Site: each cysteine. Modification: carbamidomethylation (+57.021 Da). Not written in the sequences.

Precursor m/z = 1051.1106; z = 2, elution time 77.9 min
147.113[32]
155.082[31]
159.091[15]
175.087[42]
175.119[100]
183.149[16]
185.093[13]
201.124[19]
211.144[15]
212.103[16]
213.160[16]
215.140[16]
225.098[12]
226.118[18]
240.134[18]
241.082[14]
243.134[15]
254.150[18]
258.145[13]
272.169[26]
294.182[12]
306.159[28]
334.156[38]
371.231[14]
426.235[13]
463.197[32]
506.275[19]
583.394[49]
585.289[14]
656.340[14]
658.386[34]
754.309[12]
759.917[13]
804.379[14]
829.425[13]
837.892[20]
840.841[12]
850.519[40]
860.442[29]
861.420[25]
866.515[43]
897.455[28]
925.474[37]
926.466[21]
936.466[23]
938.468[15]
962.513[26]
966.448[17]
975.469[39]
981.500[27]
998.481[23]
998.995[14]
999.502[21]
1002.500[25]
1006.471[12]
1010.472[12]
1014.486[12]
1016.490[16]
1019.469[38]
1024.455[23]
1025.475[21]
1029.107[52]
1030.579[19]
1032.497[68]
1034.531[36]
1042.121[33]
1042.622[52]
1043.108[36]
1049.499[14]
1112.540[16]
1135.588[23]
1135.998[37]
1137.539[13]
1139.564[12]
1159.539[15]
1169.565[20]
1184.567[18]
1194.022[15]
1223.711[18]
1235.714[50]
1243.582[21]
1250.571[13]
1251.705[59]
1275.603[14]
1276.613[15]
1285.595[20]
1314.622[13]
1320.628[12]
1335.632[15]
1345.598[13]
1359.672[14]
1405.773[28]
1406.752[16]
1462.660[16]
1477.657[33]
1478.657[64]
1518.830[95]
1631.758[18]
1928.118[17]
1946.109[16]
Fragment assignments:
* 175.119 = y1+ +R
* 850.519 = y8+
* 1235.714 = y13+
* 1518.830 = y16+ +PGE
* 759.917 = y16++
* 213.160 = b2+ +VL
* 583.394 = b5+ +LTR
* 866.515 = b8+ +PGE
* 1251.705 = b13+
* 1405.773 = b15+ +PG
* 1223.711 = a13+
Putative peptide: VLLTRPGEGGTGLPGPPLITR, probable, 90%
Mods: none | Calculated monoisotopic mass: 2100.2055 Da | Precursor mass error: +0.5 ppm | Bonds covered: 6 of 20 | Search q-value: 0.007 | Protein match: Receptor-type tyrosine-protein phosphatase kappa (PTPRK, Q15262) | Protein positions: 363-383 | Neutral mass: 2100.207 Da | Stretches of unproven order: V1-L2, L3-R5, P6-E8, G9-L13, P14-G15, P16-T20

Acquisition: The biological material was derived from Homo sapiens. Conditions of this sample: material: cells; extract: anti-Flag immunoprecipitation. The proteins were cleaved with trypsin. Instrument used: Q Exactive HF. Fragmentation used: HCD.